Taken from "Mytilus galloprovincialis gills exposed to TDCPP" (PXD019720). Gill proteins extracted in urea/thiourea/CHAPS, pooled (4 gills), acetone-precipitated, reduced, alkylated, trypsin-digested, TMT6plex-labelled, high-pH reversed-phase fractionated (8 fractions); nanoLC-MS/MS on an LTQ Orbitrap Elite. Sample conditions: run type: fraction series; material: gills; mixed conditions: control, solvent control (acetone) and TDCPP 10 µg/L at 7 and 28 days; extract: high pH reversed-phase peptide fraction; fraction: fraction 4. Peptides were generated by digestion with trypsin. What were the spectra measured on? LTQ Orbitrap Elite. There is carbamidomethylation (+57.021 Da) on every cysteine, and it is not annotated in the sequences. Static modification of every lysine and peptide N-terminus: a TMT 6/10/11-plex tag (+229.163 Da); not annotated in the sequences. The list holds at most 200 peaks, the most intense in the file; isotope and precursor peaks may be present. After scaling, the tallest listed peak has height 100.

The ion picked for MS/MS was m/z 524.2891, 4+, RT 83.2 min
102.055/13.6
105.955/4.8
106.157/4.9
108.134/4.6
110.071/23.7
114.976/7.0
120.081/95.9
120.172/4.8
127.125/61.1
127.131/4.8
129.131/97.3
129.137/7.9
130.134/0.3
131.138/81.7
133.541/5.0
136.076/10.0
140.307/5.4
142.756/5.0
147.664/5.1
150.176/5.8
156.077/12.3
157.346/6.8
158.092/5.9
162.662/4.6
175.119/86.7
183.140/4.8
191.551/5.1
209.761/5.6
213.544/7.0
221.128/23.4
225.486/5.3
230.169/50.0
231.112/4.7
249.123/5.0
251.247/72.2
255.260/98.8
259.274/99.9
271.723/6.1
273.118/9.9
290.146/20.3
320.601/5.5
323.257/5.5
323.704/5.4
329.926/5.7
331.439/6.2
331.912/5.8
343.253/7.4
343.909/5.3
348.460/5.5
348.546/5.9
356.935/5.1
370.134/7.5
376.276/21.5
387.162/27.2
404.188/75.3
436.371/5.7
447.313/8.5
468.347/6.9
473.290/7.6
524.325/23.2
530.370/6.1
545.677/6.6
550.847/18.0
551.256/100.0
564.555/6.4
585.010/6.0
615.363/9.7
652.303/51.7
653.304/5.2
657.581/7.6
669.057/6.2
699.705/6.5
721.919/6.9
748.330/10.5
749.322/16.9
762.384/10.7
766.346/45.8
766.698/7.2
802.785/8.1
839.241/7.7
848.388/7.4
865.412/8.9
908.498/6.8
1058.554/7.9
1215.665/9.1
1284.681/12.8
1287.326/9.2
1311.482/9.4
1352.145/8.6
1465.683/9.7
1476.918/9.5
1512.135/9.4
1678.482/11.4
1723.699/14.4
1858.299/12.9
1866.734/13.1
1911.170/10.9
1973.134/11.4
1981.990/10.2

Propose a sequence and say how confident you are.
1) KRLEDEVNTFNDR (0.99)

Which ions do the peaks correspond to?
102.055 = imm E, 120.081 = imm F, 127.125 = reporter, 127.131 = reporter, 129.131 = reporter, 129.137 = reporter, 130.134 = reporter, 131.138 = reporter, 158.092 = y1-NH3, 175.119 = y1, 221.128 = TF-CO internal, 230.169 = tag ion, 231.112 = TF-H2O internal, 249.123 = TF internal, 273.118 = y2-NH3, 290.146 = y2, 387.162 = y3-NH3, 404.188 = y3, 550.847 = b5++, 551.256 = y4, 615.363 = b6++, 652.303 = y5, 653.304 = y5 iso1, 721.919 = b8++, 748.330 = y6-H2O, 749.322 = y6-NH3, 766.346 = y6, 848.388 = y7-NH3, 865.412 = y7

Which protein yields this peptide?
Septin (MGAL_10B044968, A0A8B6BFN0), residues 392 to 404.

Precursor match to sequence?
Expected m/z 524.2891; deviation +0.1 ppm.